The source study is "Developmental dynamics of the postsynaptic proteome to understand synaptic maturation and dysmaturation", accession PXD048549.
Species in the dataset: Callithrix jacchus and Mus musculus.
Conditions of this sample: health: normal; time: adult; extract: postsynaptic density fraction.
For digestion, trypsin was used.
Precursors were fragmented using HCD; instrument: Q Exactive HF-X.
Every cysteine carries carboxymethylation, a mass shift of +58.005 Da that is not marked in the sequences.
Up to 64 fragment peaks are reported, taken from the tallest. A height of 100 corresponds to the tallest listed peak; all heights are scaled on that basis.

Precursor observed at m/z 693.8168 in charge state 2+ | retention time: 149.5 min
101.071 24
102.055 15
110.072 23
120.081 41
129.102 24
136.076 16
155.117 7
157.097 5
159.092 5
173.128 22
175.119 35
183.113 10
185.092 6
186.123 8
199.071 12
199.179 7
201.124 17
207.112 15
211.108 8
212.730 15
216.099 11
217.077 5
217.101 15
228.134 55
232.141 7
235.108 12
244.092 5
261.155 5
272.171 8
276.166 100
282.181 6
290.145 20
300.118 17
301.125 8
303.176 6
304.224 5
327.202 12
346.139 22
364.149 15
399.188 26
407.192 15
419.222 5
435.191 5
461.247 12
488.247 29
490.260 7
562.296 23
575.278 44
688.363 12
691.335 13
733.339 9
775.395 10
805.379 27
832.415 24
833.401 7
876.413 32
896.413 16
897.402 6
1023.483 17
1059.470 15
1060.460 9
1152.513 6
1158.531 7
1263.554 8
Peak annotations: 175.119 [y1 +R], 232.141 [y2 +G], 303.176 [y3 +A], 461.247 [y5 +GT], 562.296 [y6 +T], 691.335 [y7 +E], 805.379 [y8 +N], 876.413 [y9 +A], 1023.483 [y10 +F], 1152.513 [y11 +E], 235.108 [b2 +FS], 364.149 [b3 +E], 217.101 [b2-H2O], 346.139 [b3-H2O], 207.112 [a2], 102.055 [imm. E], 120.081 [imm. F]
Proposed sequence: FSEFANETGTAGR
Match confidence: 99%
Modified residues: none
Precursor mass error: -1.5 ppm
Matched intensity: 30%
From protein: Spectrin beta chain, non-erythrocytic 4 isoform sigma5 (SPTBN4, U3F468)
Organism: Callithrix jacchus